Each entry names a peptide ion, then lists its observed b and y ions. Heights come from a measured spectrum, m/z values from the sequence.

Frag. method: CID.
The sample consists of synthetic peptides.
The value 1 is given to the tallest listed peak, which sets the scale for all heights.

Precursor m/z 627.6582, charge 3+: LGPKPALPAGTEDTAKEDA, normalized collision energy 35
• 198.634   0.01 b4²⁺
• 205.082   0.01 y2
• 231.613   0.01 y4²⁺
• 247.160   0.01 b5²⁺
• 267.132   0.01 y5²⁺
• 282.679   0.04 b6²⁺
• 317.656   0.01 y6²⁺
• 387.747   0.01 b8²⁺
• 439.691   0.01 y8²⁺
• 554.244   0.10 y11²⁺
• 564.350   0.25 b6
• 566.822   0.13 b12²⁺
• 602.770   0.04 y12²⁺
• 634.304   0.15 y6
• 659.312   0.01 y13²⁺
• 674.859   0.16 b14²⁺
• 677.434   1.00 b7
• 694.831   0.01 y14²⁺
• 710.378   0.23 b15²⁺
• 743.357   0.02 y15²⁺
• 749.331   0.36 y7
• 774.425   0.43 b16²⁺
• 774.487   0.43 b8
• 807.404   0.01 y16²⁺
• 838.946   0.54 b17²⁺
• 845.524   0.27 b9
• 878.374   0.13 y8
• 884.442   0.01 y18²⁺
• 896.460   0.69 b18²⁺
• 902.546   0.09 b10
• 979.421   0.03 y9
• 1003.594   0.03 b11
• 1036.443   0.06 y10
• 1107.480   0.02 y11
• 1132.636   0.01 b12
• 1204.533   0.01 y12
• 1247.663   0.01 b13
• 1317.617   0.01 y13
• 1348.711   0.01 b14
• 1419.748   0.01 b15

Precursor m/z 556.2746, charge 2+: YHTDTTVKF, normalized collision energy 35
• 166.086   0.18 y1
• 247.652   0.01 y4²⁺
• 259.106   0.05 b4²⁺
• 294.181   0.23 y2
• 298.176   0.02 y5²⁺
• 301.130   0.72 b2
• 360.153   0.01 b6²⁺
• 393.250   0.06 y3
• 402.177   0.08 b3
• 406.213   0.01 y7²⁺
• 409.688   0.29 b7²⁺
• 473.735   0.17 b8²⁺
• 494.297   0.04 y4
• 517.204   0.14 b4
• 595.345   0.11 y5
• 618.252   0.04 b5
• 710.372   0.10 y6
• 719.299   0.04 b6
• 811.420   0.86 y7
• 818.368   1.00 b7
• 946.463   0.12 b8
• 948.479   0.04 y8

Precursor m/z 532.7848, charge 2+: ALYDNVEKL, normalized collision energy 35
• 185.128   0.18 b2
• 260.197   0.21 y2
• 348.192   0.06 b3
• 359.193   0.01 y6²⁺
• 389.239   0.12 y3
• 440.724   0.40 y7²⁺
• 463.219   0.05 b4
• 467.237   0.20 b8²⁺
• 488.308   0.24 y4
• 497.266   0.10 y8²⁺
• 577.262   0.03 b5
• 602.351   0.08 y5
• 676.330   0.10 b6
• 717.378   0.23 y6
• 805.373   0.25 b7
• 880.441   1.00 y7
• 933.468   0.18 b8
• 993.525   0.01 y8

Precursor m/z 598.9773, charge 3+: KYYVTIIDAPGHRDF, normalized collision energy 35
• 219.111   0.01 y3²⁺
• 228.118   0.01 b3²⁺
• 281.113   0.02 y2
• 287.640   0.04 y4²⁺
• 292.166   0.03 b2
• 316.151   0.04 y5²⁺
• 328.176   0.01 b5²⁺
• 364.677   0.56 y6²⁺
• 384.718   0.01 b6²⁺
• 400.196   0.47 y7²⁺
• 437.214   0.09 y3
• 441.260   0.05 b7²⁺
• 455.229   0.03 b3
• 457.709   0.08 y8²⁺
• 498.774   0.04 b8²⁺
• 514.251   0.09 y9²⁺
• 534.292   0.04 b9²⁺
• 554.297   0.14 b4
• 570.793   0.27 y10²⁺
• 574.273   0.09 y4
• 582.819   0.03 b10²⁺
• 611.329   0.01 b11²⁺
• 621.317   0.11 y11²⁺
• 631.295   0.19 y5
• 655.345   0.06 b5
• 670.852   0.15 y12²⁺
• 679.859   0.02 b12²⁺
• 728.347   0.70 y6
• 752.383   0.58 y13²⁺
• 757.909   0.02 b13²⁺
• 768.429   0.29 b6
• 799.385   0.17 y7
• 815.423   0.02 b14²⁺
• 833.915   1.00 y14²⁺
• 881.513   0.05 b7
• 914.411   0.19 y8
• 996.540   0.32 b8
• 1027.496   0.09 y9
• 1067.577   0.12 b9
• 1140.580   0.01 y10
• 1164.630   0.01 b10
• 1221.651   0.01 b11
• 1241.627   0.02 y11
• 1340.696   0.01 y12

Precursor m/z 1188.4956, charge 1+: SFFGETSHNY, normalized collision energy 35
• 382.176   0.01 b3
• 433.183   0.21 y3
• 439.198   0.01 b4
• 520.215   0.14 y4
• 568.240   0.02 b5
• 621.263   0.17 y5
• 669.288   0.03 b6
• 750.305   0.04 y6
• 756.320   0.05 b7
• 807.327   0.20 y7
• 893.379   0.47 b8
• 954.395   0.32 y8
• 1007.422   1.00 b9
• 1101.464   0.02 y9

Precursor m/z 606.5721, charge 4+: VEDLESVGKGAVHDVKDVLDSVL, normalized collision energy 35
• 229.118   0.06 b2
• 231.170   0.01 y2
• 318.202   0.01 y3
• 344.145   0.01 b3
• 433.229   0.01 y4
• 441.230   0.01 b13³⁺
• 446.914   0.01 y12³⁺
• 457.229   0.01 b4
• 470.593   0.01 y13³⁺
• 479.572   0.01 b14³⁺
• 494.290   0.01 y9²⁺
• 512.595   0.01 b15³⁺
• 532.298   0.01 y15³⁺
• 546.313   0.01 y5
• 551.305   0.01 y16³⁺
• 551.803   0.01 y10²⁺
• 584.328   0.01 y17³⁺
• 586.272   0.01 b5
• 613.339   0.01 y18³⁺
• 645.382   0.02 y6
• 656.353   0.02 y19³⁺
• 661.341   0.01 b13²⁺
• 669.867   0.01 y12²⁺
• 673.304   0.03 b6
• 705.385   0.01 y13²⁺
• 718.854   0.01 b14²⁺
• 732.390   1.00 y21³⁺
• 760.409   0.01 y7
• 768.389   0.02 b15²⁺
• 772.372   0.01 b7
• 797.944   0.01 y15²⁺
• 826.454   0.01 y16²⁺
• 829.394   0.01 b8
• 832.436   0.01 b16²⁺
• 875.989   0.01 y17²⁺
• 888.504   0.01 y8
• 889.950   0.01 b17²⁺
• 919.505   0.01 y18²⁺
• 939.484   0.02 b18²⁺
• 957.489   0.01 b9
• 984.026   0.01 y19²⁺
• 987.572   0.01 y9
• 996.026   0.01 b19²⁺
• 1040.568   0.01 y20²⁺
• 1053.539   0.02 b20²⁺
• 1085.547   0.01 b11
• 1097.055   0.01 b21²⁺
• 1098.081   0.01 y21²⁺
• 1102.599   0.01 y10
• 1184.616   0.01 b12
• 1436.702   0.01 b14
• 1663.865   0.01 b16

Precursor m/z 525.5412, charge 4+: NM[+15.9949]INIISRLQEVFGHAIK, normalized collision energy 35
• 147.113   0.01 y1
• 156.769   0.01 y4³⁺
• 166.121   0.01 y3²⁺
• 260.197   0.01 y2
• 262.086   0.13 b2
• 263.161   0.04 y5²⁺
• 331.234   0.02 y3
• 336.695   0.06 y6²⁺
• 343.522   0.01 y9³⁺
• 375.170   0.03 b3
• 381.217   0.01 y10³⁺
• 386.229   0.05 y7²⁺
• 433.251   0.03 y11³⁺
• 450.751   0.02 y8²⁺
• 462.261   0.09 y12³⁺
• 468.293   0.03 y4
• 479.761   0.04 b8²⁺
• 499.956   0.27 y13³⁺
• 514.780   0.01 y9²⁺
• 525.314   0.01 y5
• 537.651   0.04 y14³⁺
• 571.322   0.02 y10²⁺
• 575.665   0.40 y15³⁺
• 590.310   0.02 b15³⁺
• 600.332   0.05 b10²⁺
• 602.297   0.12 b5
• 613.989   1.00 b16³⁺
• 649.372   0.03 y11²⁺
• 662.372   0.13 y17³⁺
• 664.853   0.23 b11²⁺
• 672.383   0.22 y6
• 692.888   0.34 y12²⁺
• 714.387   0.05 b12²⁺
• 715.381   0.02 b6
• 749.430   0.29 y13²⁺
• 771.451   0.02 y7
• 802.413   0.01 b7
• 805.972   0.13 y14²⁺
• 816.432   0.01 b14²⁺
• 862.994   0.02 y15²⁺
• 900.494   0.01 y8
• 919.536   0.01 y16²⁺
• 920.480   0.02 b16²⁺
• 958.514   0.01 b8
• 1028.552   0.01 y9
• 1071.598   0.01 b9
• 1141.636   0.01 y10

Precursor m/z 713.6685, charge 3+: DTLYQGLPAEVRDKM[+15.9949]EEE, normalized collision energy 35
• 217.082   0.02 b2
• 277.103   0.02 y2
• 330.166   0.09 b3
• 341.142   0.01 y5²⁺
• 406.146   0.01 y3
• 493.229   0.12 b4
• 526.240   0.04 y8²⁺
• 553.181   0.01 y4
• 590.761   0.02 y9²⁺
• 621.288   0.11 b5
• 626.280   0.04 y10²⁺
• 672.351   0.03 b12²⁺
• 674.806   0.31 y11²⁺
• 678.309   0.07 b6
• 681.276   0.16 y5
• 731.348   0.08 y12²⁺
• 759.859   0.90 y13²⁺
• 791.393   0.08 b7
• 796.303   0.01 y6
• 823.888   0.81 y14²⁺
• 867.430   0.01 b15²⁺
• 905.420   1.00 y15²⁺
• 952.404   0.01 y7
• 959.483   0.01 b9
• 961.962   0.28 y16²⁺
• 996.473   0.03 b17²⁺
• 1012.486   0.01 y17²⁺
• 1051.472   0.01 y8
• 1088.526   0.01 b10
• 1180.515   0.01 y9
• 1251.552   0.01 y10
• 1343.695   0.01 b12
• 1348.605   0.01 y11
• 1461.689   0.01 y12